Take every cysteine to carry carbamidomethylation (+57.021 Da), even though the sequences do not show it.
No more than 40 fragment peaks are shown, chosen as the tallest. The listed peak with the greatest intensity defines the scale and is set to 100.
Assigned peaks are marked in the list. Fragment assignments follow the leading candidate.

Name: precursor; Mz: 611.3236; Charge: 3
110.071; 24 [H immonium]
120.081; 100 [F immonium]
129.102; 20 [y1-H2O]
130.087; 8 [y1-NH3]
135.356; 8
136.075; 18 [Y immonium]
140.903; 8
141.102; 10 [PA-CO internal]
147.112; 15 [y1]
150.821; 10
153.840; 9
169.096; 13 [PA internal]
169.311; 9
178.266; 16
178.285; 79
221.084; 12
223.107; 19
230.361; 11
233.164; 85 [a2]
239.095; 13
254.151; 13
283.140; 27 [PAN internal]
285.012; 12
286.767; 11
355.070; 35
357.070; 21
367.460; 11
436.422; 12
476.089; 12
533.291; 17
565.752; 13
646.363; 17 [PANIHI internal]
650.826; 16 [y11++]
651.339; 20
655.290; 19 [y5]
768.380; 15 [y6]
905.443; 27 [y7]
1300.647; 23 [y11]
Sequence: FISAIPANIHIYDTEK
Confidence: 0.90
Elemental formula: C85H130N20O25; Explained intensity: 54%; Bonds covered: 5 of 15; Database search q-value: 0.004; From protein: Glycylpeptide N-tetradecanoyltransferase 1 (NMT1, P30419); Measured neutral mass: 1830.949 Da; Peptide ends: one end was not made by the enzyme; Stretches of unproven order: F1-I5, P6-I9, Y12-E15

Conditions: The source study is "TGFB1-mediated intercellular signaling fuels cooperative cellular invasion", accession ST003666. The material is from Homo sapiens. Recorded for this sample: material: conditioned medium; strain: leader subpopulation. Proteolysis: trypsin. MS instrument: Thermo Orbitrap Fusion Lumos Tribrid | fragmentation: HCD.